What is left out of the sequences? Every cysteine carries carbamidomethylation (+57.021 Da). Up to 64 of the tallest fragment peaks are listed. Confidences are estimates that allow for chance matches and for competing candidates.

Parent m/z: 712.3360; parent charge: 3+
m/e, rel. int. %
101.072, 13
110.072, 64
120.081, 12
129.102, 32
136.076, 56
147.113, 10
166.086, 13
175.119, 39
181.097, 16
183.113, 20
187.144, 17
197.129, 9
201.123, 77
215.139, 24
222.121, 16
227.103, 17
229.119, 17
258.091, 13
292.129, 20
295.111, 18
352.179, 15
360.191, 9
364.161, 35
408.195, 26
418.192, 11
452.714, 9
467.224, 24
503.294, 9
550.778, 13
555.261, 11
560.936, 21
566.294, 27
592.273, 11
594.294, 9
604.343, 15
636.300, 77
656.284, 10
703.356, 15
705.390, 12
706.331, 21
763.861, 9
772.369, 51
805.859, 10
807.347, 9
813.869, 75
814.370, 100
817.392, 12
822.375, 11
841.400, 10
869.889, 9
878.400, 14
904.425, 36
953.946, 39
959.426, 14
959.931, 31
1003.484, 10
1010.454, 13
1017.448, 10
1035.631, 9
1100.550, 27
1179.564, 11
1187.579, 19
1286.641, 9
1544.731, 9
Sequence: EVPEHPCVSPVSNHVYER
ID confidence: 0.99
Chemical formula: C92H139N27O30S | Theoretical neutral mass: 2133.9902 Da | Bonds covered: 12 of 17 | From protein: Pre-mRNA-processing factor 19 (PRPF19, Q9UMS4) | Organism: Homo sapiens | Measured neutral mass: 2133.986 Da
Fragment matches: 110.072 -> immonium H, 136.076 -> immonium Y, 175.119 -> y1, 197.129 -> VP internal, 201.123 -> a2, 227.103 -> PE internal, 229.119 -> b2, 258.091 -> PC internal, 352.179 -> y5++, 364.161 -> PEH internal, 452.714 -> y7++, 467.224 -> y3, 550.778 -> y9++, 566.294 -> y4, 592.273 -> b5, 594.294 -> y10++, 636.300 -> y16+++, 703.356 -> y5, 706.331 -> p-H2O+++, 763.861 -> y13-NH3++, 772.369 -> y13++, 817.392 -> y6, 904.425 -> y7, 953.946 -> y16++, 1003.484 -> y8, 1017.448 -> b9-H2O, 1100.550 -> y9, 1187.579 -> y10, 1286.641 -> y11

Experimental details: Sample species: Homo sapiens. Conditions of this sample: material: bladder tissue; method: LC-MS/MS, Q Exactive HF. Dissociation method: HCD.